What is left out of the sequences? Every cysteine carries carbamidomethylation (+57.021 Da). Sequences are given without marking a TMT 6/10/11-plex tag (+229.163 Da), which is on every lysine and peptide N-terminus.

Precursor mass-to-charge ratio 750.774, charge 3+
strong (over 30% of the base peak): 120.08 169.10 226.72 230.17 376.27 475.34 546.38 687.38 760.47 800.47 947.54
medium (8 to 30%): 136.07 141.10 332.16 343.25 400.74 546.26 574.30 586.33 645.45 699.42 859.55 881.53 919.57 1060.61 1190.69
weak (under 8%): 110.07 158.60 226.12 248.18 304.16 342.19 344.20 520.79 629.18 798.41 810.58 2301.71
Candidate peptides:
1. GASELLFLPAYVDVAVK | confident
PTMs: only the fixed ones | Formula: C101[13C]8H174N20[15N]2O28 | Calculated monoisotopic mass: 2249.3077 Da | Matched intensity: 72% | Bonds covered: 11 of 16 | Observed mass: 2249.300 Da
Fragment matches:
800.47  b6
120.08  immonium F
947.54  b7
687.38  b5
376.27  y1
169.10  int(PA)
546.38  y3
475.34  y2
760.47  y5
230.17  whole tag
136.07  immonium Y
574.30  b4
1060.61  b8
645.45  y4
141.10  int(PA-CO)
1190.69  y9
859.55  y6
332.16  int(PAY)

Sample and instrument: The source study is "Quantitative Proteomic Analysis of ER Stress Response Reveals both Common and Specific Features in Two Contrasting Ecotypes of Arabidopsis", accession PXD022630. Organism(s): Arabidopsis thaliana. Sample details: material: whole seedlings. The proteins underwent trypsin digestion. The fragmentation method was HCD, and the measurements were made on Q Exactive.